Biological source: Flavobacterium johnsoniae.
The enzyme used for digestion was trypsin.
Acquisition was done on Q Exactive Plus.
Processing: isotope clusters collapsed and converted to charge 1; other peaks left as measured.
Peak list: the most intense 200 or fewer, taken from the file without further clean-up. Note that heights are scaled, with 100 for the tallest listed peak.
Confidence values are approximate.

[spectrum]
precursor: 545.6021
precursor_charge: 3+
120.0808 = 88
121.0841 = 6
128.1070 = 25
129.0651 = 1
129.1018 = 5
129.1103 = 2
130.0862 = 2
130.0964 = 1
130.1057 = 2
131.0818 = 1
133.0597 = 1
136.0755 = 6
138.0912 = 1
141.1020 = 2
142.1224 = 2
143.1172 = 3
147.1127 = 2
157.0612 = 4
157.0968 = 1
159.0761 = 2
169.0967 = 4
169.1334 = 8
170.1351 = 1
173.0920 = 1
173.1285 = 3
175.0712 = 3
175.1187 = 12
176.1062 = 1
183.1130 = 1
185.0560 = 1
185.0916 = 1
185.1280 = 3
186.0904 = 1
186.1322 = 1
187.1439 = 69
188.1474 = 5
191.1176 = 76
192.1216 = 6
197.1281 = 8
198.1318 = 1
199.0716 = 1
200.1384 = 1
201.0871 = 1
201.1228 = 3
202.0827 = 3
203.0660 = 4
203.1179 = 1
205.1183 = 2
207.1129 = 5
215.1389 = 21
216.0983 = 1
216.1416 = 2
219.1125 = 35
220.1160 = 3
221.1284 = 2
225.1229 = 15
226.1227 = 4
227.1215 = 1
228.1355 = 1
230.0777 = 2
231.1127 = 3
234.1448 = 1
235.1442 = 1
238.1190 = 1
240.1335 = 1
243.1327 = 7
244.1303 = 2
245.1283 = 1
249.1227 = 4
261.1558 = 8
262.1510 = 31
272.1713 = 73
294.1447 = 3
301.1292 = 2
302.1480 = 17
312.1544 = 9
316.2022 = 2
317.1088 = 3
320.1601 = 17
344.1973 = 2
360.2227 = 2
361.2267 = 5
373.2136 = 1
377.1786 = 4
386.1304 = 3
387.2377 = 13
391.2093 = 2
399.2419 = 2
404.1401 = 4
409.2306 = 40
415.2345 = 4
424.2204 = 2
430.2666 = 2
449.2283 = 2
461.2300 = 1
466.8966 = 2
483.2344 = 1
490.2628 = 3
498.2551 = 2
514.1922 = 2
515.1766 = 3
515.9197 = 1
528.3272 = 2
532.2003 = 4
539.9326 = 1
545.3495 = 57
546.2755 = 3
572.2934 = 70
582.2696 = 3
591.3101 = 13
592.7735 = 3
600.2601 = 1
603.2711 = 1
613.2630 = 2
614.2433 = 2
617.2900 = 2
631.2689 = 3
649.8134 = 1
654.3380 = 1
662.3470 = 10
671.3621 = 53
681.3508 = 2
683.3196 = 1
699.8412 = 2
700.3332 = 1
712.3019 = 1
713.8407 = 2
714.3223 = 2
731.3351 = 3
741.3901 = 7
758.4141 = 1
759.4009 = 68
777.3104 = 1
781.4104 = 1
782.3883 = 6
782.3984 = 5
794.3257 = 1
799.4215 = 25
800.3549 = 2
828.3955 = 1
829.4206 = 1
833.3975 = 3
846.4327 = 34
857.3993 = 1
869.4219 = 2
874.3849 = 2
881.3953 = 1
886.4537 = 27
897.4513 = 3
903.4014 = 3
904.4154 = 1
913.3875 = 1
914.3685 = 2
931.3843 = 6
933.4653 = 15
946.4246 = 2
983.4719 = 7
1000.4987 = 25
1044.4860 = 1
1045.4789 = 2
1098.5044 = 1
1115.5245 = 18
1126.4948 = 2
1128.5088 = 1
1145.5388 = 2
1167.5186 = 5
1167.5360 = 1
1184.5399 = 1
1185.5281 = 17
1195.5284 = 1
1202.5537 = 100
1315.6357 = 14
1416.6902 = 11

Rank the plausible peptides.
AFTISDNSQVYHPR - secure

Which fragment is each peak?
120.08 F immonium | 121.08 F immonium isotope | 136.08 Y immonium | 173.13 internal-IS-CO | 175.07 internal-SD-CO | 175.12 y1 | 183.11 internal-IS-H2O | 185.06 internal-SD-H2O | 187.14 internal-TI-CO | 188.15 internal-TI-CO isotope | 191.12 a2 | 192.12 a2 isotope | 197.13 internal-TI-H2O | 198.13 internal-TI-H2O isotope | 200.14 internal-QV-CO | 201.12 internal-IS | 202.08 internal-NS | 203.07 internal-SD | 205.12 y3 2+ | 215.14 internal-TI | 216.10 internal-SQ | 216.14 internal-TI isotope | 219.11 b2 | 220.12 b2 isotope | 221.13 internal-FT-CO | 228.14 internal-QV | 230.08 internal-DN | 231.11 internal-FT-H2O | 249.12 internal-FT | 272.17 y2 | 301.13 internal-YH | 302.15 b3-H2O | 317.11 internal-SDN | 320.16 b3 | 404.14 internal-SDNS | 409.23 y3 | 415.23 b4-H2O | 572.29 y4 | 592.77 y10-H2O 2+ | 617.29 b6-H2O | 649.81 y11-NH3 2+ | 654.34 y5-NH3 | 671.36 y5 | 699.84 y12-H2O 2+ | 700.33 y12-NH3 2+ | 731.34 b7-H2O | 782.39 y13 2+ | 782.40 y6-NH3 | 799.42 y6 | 869.42 y7-NH3 | 886.45 y7 | 946.42 b9-H2O | 983.47 y8-NH3 | 1000.50 y8 | 1098.50 y9-NH3 | 1115.52 y9 | 1184.54 y10-H2O | 1185.53 y10-NH3 | 1202.55 y10 | 1315.64 y11 | 1416.69 y12

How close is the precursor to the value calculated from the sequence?
The calculated m/z is 545.6022, so the error is -0.2 ppm.

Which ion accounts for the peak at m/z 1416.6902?
The peak at m/z 1416.6902 is the ion y12, which here means the last 12 residues (TISDNSQVYHPR), charge 1+.

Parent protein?
DUF541 domain-containing protein (SAMN05444388_11433, A0A1M6XYU0), residues 177 to 190.

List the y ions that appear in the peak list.
y1, y2, y3, y4, y5, y6, y7, y8, y9, y10, y11, y12 and y13.